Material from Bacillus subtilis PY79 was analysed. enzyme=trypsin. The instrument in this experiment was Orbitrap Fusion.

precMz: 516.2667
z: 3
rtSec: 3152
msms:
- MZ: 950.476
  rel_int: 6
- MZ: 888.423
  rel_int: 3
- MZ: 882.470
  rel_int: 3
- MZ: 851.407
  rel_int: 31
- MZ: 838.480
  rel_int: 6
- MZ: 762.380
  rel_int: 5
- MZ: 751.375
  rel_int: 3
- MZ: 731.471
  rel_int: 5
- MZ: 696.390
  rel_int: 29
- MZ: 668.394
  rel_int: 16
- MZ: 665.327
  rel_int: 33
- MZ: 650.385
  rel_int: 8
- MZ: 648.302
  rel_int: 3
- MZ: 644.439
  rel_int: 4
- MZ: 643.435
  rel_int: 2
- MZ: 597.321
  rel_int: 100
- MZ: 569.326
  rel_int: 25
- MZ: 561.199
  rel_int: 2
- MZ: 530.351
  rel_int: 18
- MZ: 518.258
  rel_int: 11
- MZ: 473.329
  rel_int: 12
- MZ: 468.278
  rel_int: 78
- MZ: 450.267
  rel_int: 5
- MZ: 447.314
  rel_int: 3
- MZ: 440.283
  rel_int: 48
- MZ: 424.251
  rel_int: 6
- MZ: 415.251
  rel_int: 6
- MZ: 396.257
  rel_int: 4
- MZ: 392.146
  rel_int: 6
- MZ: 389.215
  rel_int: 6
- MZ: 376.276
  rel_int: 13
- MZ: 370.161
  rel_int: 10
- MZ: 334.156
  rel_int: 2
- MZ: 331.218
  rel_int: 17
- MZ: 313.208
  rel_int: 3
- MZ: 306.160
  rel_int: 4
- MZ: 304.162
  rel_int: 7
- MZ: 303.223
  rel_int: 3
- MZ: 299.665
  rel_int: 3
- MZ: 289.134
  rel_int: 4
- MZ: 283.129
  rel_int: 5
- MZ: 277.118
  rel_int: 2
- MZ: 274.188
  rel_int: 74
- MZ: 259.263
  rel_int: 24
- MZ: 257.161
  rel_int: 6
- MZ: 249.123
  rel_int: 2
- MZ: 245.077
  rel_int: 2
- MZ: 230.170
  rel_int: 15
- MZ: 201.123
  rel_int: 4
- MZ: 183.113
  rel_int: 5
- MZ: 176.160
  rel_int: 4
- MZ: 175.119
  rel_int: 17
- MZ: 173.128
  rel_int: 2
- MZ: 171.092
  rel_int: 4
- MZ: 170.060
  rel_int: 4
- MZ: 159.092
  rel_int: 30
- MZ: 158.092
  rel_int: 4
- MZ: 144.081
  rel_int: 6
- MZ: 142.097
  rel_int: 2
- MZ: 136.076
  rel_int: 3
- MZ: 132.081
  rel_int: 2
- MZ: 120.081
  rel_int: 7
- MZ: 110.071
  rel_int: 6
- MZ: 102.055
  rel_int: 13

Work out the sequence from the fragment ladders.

Precursor m/z 516.2667, charge 3+, neutral mass 1545.778 Da.

y ions read from the C-terminal end; the starting point is water plus a proton (19.018):
y1 175.119: +156.101 = R
y2 274.188: +99.069 = V
y3 389.215: +115.027 = D
y4 518.258: +129.043 = E
y5 665.327: +147.069 = F
y6 851.407: +186.080 = W
y7 950.476: +99.069 = V
Taking the last y ion from MH+ leaves 596.31 = residues not identified by this step

b series, reading in from the N-terminus, initial value a proton (1.007):
b1 331.218: +330.211 = T with the terminal +229.16
b2 468.278: +137.060 = H
b3 597.321: +129.043 = E
b4 696.390: +99.069 = V
b5 882.470: +186.080 = W

With a calculated mass of 1545.778 Da, (tmt)-THEVWFEDVR is the matched peptide.

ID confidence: 99%
Matched peaks: 102.055 is imm. E; 110.071 is imm. H; 120.081 is imm. F; 158.092 is y1-NH3; 159.092 is imm. W; 175.119 is y1; 230.170 is whole tag; 245.077 is ED internal; 249.123 is FE-CO internal; 257.161 is y2-NH3; 274.188 is y2; 277.118 is FE internal; 303.223 is a1; 306.160 is WF-CO internal; 331.218 is b1; 334.156 is WF internal; 389.215 is y3; 392.146 is FED internal; 440.283 is a2; 450.267 is b2-H2O; 468.278 is b2; 518.258 is y4; 569.326 is a3; 597.321 is b3; 648.302 is y5-NH3; 665.327 is y5; 668.394 is a4; 696.390 is b4; 851.407 is y6; 882.470 is b5; 950.476 is y7